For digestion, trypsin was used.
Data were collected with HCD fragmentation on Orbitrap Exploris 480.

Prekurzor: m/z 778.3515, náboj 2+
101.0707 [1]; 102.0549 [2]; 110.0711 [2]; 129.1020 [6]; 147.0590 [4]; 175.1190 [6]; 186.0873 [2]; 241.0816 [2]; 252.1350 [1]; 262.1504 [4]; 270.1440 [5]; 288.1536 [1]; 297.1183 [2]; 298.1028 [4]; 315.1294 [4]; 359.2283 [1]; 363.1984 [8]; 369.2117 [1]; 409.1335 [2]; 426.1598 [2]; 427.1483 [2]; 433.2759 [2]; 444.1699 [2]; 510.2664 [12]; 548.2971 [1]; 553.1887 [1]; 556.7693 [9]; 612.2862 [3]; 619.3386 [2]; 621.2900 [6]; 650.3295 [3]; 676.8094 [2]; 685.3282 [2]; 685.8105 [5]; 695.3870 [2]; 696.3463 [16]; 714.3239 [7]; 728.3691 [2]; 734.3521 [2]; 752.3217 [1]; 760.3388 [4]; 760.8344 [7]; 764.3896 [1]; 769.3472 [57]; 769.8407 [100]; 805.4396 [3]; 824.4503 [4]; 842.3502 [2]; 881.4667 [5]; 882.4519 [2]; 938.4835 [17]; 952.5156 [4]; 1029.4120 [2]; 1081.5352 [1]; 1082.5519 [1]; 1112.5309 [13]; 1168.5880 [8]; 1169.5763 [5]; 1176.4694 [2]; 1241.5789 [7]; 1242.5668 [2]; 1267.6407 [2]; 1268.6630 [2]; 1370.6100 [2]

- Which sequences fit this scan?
    QGEEC[Propionamide]GGKWFTSR (prob. 90%)

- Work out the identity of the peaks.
  y1: 175.1190
y2: 262.1504
y3: 363.1984
y4: 510.2664
y5: 696.3463
y7: 881.4667
y8: 938.4835
y9: 1112.5309
y9++: 556.7693
y10: 1241.5789
y10++: 621.2900
y11: 1370.6100
y11++: 685.8105
y12++: 714.3239
b2: 186.0873
b3: 315.1294
b4: 444.1699
y10-H2O++: 612.2862
y11-H2O++: 676.8094
b3-H2O: 297.1183
b3-NH3: 298.1028
b4-H2O: 426.1598
b4-NH3: 427.1483
b8-H2O: 842.3502
b9-NH3: 1029.4120
b10-NH3: 1176.4694
a1: 101.0707
prec-H2O++: 769.3472
prec-NH3++: 769.8407
imm E: 102.0549

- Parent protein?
  Uncharacterized protein (Amuc_1169, B2URA9), residues 395 to 407.